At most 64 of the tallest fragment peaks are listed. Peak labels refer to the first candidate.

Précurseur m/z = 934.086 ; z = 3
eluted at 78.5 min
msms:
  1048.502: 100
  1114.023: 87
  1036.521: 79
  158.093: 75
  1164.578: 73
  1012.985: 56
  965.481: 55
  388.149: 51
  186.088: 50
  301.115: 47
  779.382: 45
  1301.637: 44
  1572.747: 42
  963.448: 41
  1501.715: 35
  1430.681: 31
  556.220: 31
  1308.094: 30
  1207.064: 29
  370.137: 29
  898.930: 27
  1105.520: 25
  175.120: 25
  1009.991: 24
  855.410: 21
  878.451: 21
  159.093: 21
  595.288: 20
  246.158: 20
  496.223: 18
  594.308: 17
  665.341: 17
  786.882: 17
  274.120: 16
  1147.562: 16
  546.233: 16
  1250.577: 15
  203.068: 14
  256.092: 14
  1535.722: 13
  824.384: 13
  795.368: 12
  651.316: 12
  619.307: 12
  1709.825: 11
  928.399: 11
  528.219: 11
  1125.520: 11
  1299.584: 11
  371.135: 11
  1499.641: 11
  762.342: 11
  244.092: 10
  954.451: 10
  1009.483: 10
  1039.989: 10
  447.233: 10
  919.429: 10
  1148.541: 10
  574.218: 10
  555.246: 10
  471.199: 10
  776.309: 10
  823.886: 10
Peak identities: 175.120 y1+ | 246.158 y2+ | 447.233 y4+ | 594.308 y5+ | 665.341 y6+ | 779.382 y7+ | 878.451 y8+ | 965.481 y9+ | 1036.521 y10+ | 1164.578 y11+ | 1301.637 y12+ | 651.316 y12++ | 1430.681 y13+ | 1501.715 y14+ | 1572.747 y15+ | 786.882 y15++ | 1709.825 y16+ | 855.410 y16++ | 898.930 y17++ | 963.448 y18++ | 1012.985 y19++ | 1048.502 y20++ | 1114.023 y21++ | 1207.064 y22++ | 1250.577 y23++ | 1308.094 y24++ | 186.088 b2+ | 301.115 b3+ | 388.149 b4+ | 776.309 b7+ | 1499.641 b14+ | 1147.562 y11-NH3+ | 954.451 y18-H2O++ | 1039.989 y20-NH3++ | 1105.520 y21-NH3++ | 1299.584 y24-NH3++ | 370.137 b4-H2O+ | 556.220 b5-H2O+ | 158.093 a2+ | 203.068 int. DS | 274.120 int. SW | 159.093 imm W
Shortlist:
1) (+57.02)-GADSWMAVESHAAEHQASVNAFSNAR	70%
Precursor neutral mass: 2799.236 Da

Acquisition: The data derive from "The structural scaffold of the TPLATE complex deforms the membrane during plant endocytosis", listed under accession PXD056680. organism=Arabidopsis thaliana. The enzyme used for digestion was trypsin.